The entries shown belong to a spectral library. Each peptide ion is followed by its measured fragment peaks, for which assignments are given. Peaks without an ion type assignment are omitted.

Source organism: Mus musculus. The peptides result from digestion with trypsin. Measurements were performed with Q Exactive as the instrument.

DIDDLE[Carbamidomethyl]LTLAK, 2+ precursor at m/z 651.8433
130.09 36 y1-NH3
147.11 54 y1
200.14 37 y2-H2O
201.12 999 a2
218.15 63 y2
229.12 185 b2
331.23 71 y3
344.15 60 b3
432.28 134 y4
459.17 45 b4
530.21 68 internal DDLE[Carbamidomethyl]
545.37 115 y5
731.43 190 y6
844.52 52 y7
959.54 71 y8
1074.57 331 y9
Reliability: probable

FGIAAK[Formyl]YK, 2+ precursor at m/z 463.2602
130.09 76 y1-NH3
136.08 102 immonium Y
147.11 71 y1
177.10 178 a2
205.10 363 b2
242.15 55 internal GIA
292.17 246 y2-H2O
299.17 631 internal AAK[Formyl]
310.18 347 y2
318.18 59 b3
466.27 355 y3
537.30 502 y4
608.34 999 y5
721.42 225 y6
778.45 424 y7
Reliability: probable

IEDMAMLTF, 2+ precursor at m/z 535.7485
166.09 999 y1
215.14 442 a2
243.13 217 b2
249.12 197 y2-H2O
267.13 670 y2
316.17 66 internal AML
318.11 509 internal DMA
334.13 221 internal MAM
358.11 84 internal EDM-H2O
358.16 384 b3
362.21 225 y3-H2O
376.12 196 internal EDM
447.15 358 internal EDMA
449.15 102 internal DMAM
489.20 89 b4
532.24 93 a5
560.24 303 b5
Reliability: secure